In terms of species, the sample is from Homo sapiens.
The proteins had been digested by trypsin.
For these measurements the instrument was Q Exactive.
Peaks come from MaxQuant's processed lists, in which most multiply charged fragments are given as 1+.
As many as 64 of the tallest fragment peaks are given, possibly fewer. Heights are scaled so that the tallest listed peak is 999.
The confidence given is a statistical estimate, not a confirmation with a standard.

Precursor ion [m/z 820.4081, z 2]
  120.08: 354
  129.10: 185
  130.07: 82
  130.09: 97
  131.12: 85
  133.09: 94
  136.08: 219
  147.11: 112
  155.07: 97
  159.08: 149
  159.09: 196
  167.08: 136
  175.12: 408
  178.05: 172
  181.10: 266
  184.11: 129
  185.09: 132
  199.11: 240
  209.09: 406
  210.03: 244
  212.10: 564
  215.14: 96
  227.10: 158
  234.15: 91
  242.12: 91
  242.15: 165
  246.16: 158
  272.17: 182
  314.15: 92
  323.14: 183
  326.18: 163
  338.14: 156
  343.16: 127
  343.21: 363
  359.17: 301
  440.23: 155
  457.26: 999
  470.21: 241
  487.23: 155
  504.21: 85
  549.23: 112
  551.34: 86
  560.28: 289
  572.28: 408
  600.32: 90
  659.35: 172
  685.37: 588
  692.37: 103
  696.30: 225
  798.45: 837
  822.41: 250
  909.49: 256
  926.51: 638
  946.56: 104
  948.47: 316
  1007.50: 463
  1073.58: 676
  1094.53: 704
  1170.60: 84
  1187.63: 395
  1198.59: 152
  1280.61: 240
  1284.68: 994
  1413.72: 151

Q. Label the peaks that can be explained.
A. 175.12 y1; 246.16 y2; 343.21 y3; 457.26 y4; 572.28 y5; 685.37 y6; 798.45 y7; 926.51 y8; 1073.58 y9; 1187.63 y10; 1284.68 y11; 1413.72 y12; 227.10 b2; 326.18 y3-NH3; 440.23 y4-NH3; 909.49 y8-NH3; 1170.60 y10-NH3; 209.09 b2-H2O; 338.14 b3-H2O; 549.23 b5-H2O; 696.30 b6-H2O; 199.11 a2; 184.11 int PN-CO; 212.10 int PN; 242.15 int QL; 343.16 int LDN; 359.17 int PNF; 487.23 int PNFQ; 600.32 int PNFQL; 120.08 immonium F

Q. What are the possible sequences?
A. EPEPNFQLLDNPAR
Match probability: 99%

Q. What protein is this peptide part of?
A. 26S proteasome non-ATPase regulatory subunit 1 (PSMD1, Q99460), residues 870 to 883.

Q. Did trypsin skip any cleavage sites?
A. Zero missed sites.